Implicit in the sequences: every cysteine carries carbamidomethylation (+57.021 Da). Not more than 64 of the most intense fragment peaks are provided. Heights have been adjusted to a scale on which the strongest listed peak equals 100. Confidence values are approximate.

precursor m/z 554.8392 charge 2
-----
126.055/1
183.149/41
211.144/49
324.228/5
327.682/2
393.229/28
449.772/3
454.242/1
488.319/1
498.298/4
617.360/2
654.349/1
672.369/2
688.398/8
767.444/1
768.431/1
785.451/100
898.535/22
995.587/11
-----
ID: LPLPAERVTL (99%)
Modifications: none; Chemical formula: C51H89N13O14; Theoretical neutral mass: 1107.6652 Da; Intensity explained: 98%; Protein: Segment polarity protein dishevelled homolog DVL-3 (DVL3, Q92997); Position in protein: 21-30; Measured neutral mass: 1107.664 Da; Specificity: one end was not made by the enzyme; Order not shown by the fragments: R7-L10
Peak identities: y(4) at 488.319 | y(5) at 617.360 | y(6) at 688.398 | y(7) at 785.451 | y(7)^2 at 393.229 | y(8) at 898.535 | y(8)^2 at 449.772 | y(9) at 995.587 | y(9)^2 at 498.298 | b(2) at 211.144 | b(3) at 324.228 | y(7)-H2O at 767.444 | y(7)-NH3 at 768.431 | a(2) at 183.149 | int. PAER at 454.242

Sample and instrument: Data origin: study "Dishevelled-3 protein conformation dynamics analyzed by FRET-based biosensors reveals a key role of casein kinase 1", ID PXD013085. Sample: Homo sapiens. Sample details: strain: HEK293; material: immunoprecipitated FLAG-DVL3 gel band from cells; genotype: FLAG-DVL3 overexpression; extract: in-gel trypsin/chymotrypsin digest, unenriched; method: nanoLC-MS/MS DDA HCD, 65 min gradient. Proteolysis: trypsin. Acquired with HCD fragmentation.